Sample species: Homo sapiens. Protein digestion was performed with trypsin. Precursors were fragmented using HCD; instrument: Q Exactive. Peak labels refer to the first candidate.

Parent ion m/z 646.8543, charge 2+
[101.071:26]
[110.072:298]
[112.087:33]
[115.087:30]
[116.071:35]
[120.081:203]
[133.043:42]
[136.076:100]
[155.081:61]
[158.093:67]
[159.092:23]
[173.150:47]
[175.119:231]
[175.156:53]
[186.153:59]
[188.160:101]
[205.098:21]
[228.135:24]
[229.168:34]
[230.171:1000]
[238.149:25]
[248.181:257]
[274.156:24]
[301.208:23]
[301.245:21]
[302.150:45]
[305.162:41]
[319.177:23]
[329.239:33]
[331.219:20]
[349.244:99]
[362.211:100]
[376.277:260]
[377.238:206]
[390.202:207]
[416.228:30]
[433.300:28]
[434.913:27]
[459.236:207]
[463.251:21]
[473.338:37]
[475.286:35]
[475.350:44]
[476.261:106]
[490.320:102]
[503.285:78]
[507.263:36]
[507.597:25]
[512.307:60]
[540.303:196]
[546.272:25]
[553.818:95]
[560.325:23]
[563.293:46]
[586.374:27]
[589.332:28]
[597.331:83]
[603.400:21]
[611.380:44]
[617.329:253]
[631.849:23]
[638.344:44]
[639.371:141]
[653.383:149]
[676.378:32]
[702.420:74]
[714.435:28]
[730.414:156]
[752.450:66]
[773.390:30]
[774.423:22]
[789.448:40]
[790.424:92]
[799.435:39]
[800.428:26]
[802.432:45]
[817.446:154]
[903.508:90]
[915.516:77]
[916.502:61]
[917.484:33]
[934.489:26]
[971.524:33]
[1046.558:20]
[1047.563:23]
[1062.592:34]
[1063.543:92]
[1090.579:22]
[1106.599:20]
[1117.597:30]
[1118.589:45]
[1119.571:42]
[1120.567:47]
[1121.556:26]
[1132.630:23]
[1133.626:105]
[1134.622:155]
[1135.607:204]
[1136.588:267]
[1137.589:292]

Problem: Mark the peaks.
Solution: 175.12: y1 +R; 476.26: y4 +PGF; 563.29: y5 +S; 676.38: y6 +L; 790.42: y7 +N; 903.51: y8 +I; 390.20: b1 +(+229.16)-C(+57.02); 503.29: b2 +I; 617.33: b3 +N; 730.41: b4 +L; 817.45: b5 +S; 971.52: b7 +PG; 1118.59: b8 +F; 158.09: y1-NH3; 305.16: y2-NH3; 459.24: y4-NH3; 546.27: y5-NH3; 773.39: y7-NH3; 799.44: b5-H2O; 589.33: a3; 702.42: a4; 789.45: a5; 638.34: precursor-NH3²⁺; 302.15: PGF internal; 112.09: immonium R-NH3; 120.08: immonium F; 133.04: immonium C(cam); 230.17: whole tag

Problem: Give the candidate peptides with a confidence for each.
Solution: (+229.16)-C(+57.02)INLSPGFR [high]

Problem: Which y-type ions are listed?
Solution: y1, y4, y5, y6, y7 and y8.

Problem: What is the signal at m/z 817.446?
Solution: Identity of m/z 817.446: b5 - the first 5 residues (CINLS), charge 1+.

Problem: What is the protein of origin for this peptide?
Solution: Thrombospondin-4 (THBS4, P35443), residues 341 to 349.

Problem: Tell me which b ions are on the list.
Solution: b1, b2, b3, b4, b5, b7 and b8.